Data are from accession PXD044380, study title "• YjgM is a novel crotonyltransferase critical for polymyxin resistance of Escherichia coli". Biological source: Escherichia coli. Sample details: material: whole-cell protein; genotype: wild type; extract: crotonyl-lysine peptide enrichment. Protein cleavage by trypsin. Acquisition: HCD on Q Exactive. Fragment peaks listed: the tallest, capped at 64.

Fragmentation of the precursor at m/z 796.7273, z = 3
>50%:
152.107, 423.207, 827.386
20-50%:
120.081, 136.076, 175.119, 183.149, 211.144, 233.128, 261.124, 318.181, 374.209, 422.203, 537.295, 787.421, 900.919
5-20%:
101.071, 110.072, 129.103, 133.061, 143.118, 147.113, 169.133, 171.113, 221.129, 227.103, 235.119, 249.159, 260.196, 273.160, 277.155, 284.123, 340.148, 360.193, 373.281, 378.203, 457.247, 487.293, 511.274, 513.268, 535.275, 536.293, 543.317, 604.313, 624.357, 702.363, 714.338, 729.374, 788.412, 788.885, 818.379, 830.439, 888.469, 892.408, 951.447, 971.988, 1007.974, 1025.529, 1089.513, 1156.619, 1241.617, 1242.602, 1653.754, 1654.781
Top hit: LPYITFPEGSEEHTYLHAQR 0.99
Modified residues: none
Formula: C109H158N28O33
Precursor error: +2.3 ppm
Intensity explained: 55%
Bond coverage: 13 of 19
Protein's organism: Escherichia coli
Annotation: Imm-Q (101.071) | Imm-H (110.072) | Imm-F (120.081) | Imm-Y (136.076) | y1 (175.119) | a2 (183.149) | b2 (211.144) | PE internal (227.103) | PY-CO internal (233.128) | YI-CO internal (249.159) | PY internal (261.124) | YI internal (277.155) | PEG internal (284.123) | YIT-H2O internal (360.193) | b3 (374.209) | YIT internal (378.203) | b4 (487.293) | y4 (511.274) | y8++ (513.268) | y5 (624.357) | y12++ (714.338) | y6 (787.421) | y14-H2O++ (818.379) | y14++ (827.386) | y7 (888.469) | y15-NH3++ (892.408) | y15++ (900.919) | y16++ (951.447) | b17++ (1007.974) | y8 (1025.529) | y18++ (1089.513) | y14 (1653.754)